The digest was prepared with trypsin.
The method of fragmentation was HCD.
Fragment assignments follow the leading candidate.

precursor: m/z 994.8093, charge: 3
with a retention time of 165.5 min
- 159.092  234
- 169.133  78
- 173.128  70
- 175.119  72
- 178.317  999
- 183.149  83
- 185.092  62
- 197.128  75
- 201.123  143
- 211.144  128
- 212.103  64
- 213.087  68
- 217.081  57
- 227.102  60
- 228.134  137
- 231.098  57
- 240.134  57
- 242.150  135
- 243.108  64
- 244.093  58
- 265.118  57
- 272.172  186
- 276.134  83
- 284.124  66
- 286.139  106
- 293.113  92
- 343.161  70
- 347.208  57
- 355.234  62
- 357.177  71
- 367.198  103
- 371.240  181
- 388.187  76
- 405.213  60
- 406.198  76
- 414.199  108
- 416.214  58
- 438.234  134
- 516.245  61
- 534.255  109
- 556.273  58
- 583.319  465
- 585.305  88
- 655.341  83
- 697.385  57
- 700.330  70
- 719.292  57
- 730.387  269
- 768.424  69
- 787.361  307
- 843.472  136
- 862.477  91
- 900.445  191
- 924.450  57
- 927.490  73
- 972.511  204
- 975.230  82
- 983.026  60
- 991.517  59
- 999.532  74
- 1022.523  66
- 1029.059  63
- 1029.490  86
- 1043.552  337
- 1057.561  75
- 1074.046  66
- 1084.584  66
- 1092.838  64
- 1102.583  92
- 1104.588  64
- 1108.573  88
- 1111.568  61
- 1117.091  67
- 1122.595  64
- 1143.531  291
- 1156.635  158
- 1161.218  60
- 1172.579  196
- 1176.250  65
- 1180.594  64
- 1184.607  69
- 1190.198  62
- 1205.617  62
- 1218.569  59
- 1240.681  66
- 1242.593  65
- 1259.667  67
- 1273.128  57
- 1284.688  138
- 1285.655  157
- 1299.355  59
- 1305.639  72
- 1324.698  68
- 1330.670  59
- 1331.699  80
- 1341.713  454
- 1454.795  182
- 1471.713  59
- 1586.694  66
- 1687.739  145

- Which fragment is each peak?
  {"367.198": "y3 +GYK", "438.234": "y4 +A", "585.305": "y5 +F", "700.330": "y6 +D", "787.361": "y7 +S", "900.445": "y8 +I", "1029.490": "y9 +E", "1143.531": "y10 +N", "1242.593": "y11 +V", "1586.694": "y14 +DDN", "1687.739": "y15 +T", "228.134": "b2 +VQ", "343.161": "b3 +D", "414.199": "b4 +A", "655.341": "b7 +VAA", "768.424": "b8 +L", "242.150": "int. AVA", "276.134": "int. FAG", "286.139": "int. DAV", "355.234": "int. VAAL", "357.177": "int. NEI", "159.092": "imm. W"}

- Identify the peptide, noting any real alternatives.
  VQDAVAALWNQVTDDNVNEISDFAGYK [very strong]

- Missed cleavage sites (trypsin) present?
  No site was missed.

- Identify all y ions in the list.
  y3, y4, y5, y6, y7, y8, y9, y10, y11, y14 and y15.

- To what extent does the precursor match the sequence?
  The theoretical m/z is 994.8087, which gives an error of +0.6 ppm.

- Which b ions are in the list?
  b2, b3, b4, b7 and b8.